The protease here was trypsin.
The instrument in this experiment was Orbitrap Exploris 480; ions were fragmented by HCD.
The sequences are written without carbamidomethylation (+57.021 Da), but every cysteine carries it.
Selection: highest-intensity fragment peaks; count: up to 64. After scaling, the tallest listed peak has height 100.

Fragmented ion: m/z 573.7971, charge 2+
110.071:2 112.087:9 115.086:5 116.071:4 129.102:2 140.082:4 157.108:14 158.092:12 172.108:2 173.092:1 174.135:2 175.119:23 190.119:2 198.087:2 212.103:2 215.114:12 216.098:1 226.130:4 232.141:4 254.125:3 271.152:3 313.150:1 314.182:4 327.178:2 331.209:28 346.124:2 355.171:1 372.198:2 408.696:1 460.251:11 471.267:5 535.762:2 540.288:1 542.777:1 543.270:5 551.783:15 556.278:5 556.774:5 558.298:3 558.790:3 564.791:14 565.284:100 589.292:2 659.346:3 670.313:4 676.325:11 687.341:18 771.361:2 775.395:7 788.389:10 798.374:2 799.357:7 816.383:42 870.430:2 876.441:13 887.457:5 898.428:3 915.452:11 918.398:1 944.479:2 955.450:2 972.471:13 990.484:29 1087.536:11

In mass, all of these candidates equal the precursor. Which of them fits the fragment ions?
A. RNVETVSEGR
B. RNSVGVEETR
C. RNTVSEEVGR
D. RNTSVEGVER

The answer is C.

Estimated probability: 99%
Fragment assignments:
175.119 → y1 +R
232.141 → y2 +G
331.209 → y3 +V
460.251 → y4 +E
589.292 → y5 +E
676.325 → y6 +S
775.395 → y7 +V
876.441 → y8 +T
990.484 → y9 +N
271.152 → b2 +RN
372.198 → b3 +T
471.267 → b4 +V
558.298 → b5 +S
687.341 → b6 +E
816.383 → b7 +E
408.696 → b7++
915.452 → b8 +V
972.471 → b9 +G
157.108 → y1-H2O
158.092 → y1-NH3
215.114 → y2-NH3
314.182 → y3-NH3
254.125 → b2-NH3
355.171 → b3-NH3
540.288 → b5-H2O
670.313 → b6-NH3
798.374 → b7-H2O
799.357 → b7-NH3
898.428 → b8-NH3
955.450 → b9-NH3
659.346 → a6
788.389 → a7
887.457 → a8
944.479 → a9
564.791 → parent-H2O++
565.284 → parent-NH3++
198.087 → internal NT-H2O
216.098 → internal NT
346.124 → internal SEE
112.087 → immonium R-NH3